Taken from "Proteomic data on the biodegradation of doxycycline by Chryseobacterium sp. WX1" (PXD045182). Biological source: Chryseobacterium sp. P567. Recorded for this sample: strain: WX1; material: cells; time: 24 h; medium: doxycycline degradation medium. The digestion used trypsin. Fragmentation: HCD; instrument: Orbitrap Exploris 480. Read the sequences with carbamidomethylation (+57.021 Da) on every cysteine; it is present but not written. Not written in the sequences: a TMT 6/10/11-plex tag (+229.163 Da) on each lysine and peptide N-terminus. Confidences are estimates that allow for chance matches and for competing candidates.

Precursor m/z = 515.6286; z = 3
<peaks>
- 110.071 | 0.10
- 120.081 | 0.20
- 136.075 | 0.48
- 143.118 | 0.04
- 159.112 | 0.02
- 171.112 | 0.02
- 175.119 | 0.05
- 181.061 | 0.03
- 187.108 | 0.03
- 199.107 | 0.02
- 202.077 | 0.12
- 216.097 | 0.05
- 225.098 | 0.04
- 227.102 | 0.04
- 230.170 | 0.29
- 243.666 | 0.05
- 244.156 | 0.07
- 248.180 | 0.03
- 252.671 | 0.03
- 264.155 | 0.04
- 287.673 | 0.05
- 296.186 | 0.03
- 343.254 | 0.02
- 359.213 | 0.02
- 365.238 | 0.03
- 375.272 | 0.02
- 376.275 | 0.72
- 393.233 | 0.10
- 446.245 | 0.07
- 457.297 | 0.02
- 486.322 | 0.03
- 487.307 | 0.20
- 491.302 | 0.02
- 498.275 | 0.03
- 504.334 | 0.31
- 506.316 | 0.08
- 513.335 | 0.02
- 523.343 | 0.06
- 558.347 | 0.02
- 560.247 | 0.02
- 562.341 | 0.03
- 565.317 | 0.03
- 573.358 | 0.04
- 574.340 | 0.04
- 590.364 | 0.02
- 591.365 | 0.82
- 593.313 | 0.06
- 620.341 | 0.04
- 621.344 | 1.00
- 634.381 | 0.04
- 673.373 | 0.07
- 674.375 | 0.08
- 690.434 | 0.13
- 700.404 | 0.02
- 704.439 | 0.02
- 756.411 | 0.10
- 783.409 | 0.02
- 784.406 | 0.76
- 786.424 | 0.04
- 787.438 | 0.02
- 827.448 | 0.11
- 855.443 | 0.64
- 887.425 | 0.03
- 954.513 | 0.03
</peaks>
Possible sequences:
* YLDYAVSQK (99%)
PTMs: only the fixed ones
Elemental formula: C66[13C]8H115N13[15N]2O20
Precursor mass error: -0.8 ppm
Intensity explained: 80%
Bond coverage: 8 of 8
Source protein: histidine kinase (EU348_01795, A0A411DHV0)
Order not shown by the fragments: none
Fragment ions: 136.075 -> immonium Y | 143.118 -> internal AV-CO | 159.112 -> internal VS-CO | 171.112 -> internal AV | 187.108 -> internal VS | 216.097 -> internal SQ | 230.170 -> intact tag | 244.156 -> y2-NH3 2+ | 252.671 -> y2 2+ | 287.673 -> y3-NH3 2+ | 296.186 -> y3 2+ | 365.238 -> a1 | 376.275 -> y1 | 393.233 -> b1 | 486.322 -> y2-H2O | 487.307 -> y2-NH3 | 504.334 -> y2 | 506.316 -> b2 | 573.358 -> y3-H2O | 574.340 -> y3-NH3 | 591.365 -> y3 | 621.344 -> b3 | 690.434 -> y4 | 756.411 -> a4 | 784.406 -> b4 | 827.448 -> a5 | 855.443 -> b5 | 954.513 -> b6